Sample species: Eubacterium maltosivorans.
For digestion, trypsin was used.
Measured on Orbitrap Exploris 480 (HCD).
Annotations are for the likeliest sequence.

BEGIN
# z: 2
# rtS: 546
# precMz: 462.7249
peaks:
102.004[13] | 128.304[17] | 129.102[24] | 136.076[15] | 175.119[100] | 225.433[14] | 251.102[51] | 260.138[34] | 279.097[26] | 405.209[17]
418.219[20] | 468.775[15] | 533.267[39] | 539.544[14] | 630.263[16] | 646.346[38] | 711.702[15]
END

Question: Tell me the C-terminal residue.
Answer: Arginine [R].

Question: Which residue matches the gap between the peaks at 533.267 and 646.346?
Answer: Measured gap 113.079 versus residue mass 113.084: a match to leucine or isoleucine (L/I).

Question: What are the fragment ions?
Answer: 175.12 y1+ +R, 405.21 y3+ +TE, 533.27 y4+ +Q, 646.35 y5+ +I, 279.10 b2+ +DY, 251.10 a2+, 136.08 Y immonium

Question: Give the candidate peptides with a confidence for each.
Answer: DYIQTER (almost certain)

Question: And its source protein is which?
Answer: Aminotransferase (CPZ25_016840, A0A4P9CB96), residues 260 to 266.

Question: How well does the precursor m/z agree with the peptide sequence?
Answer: The calculated m/z equals 462.7247; accordingly, the error equals +0.4 ppm.

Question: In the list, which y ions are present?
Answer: y1, y3, y4 and y5.

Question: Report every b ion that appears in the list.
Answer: b2.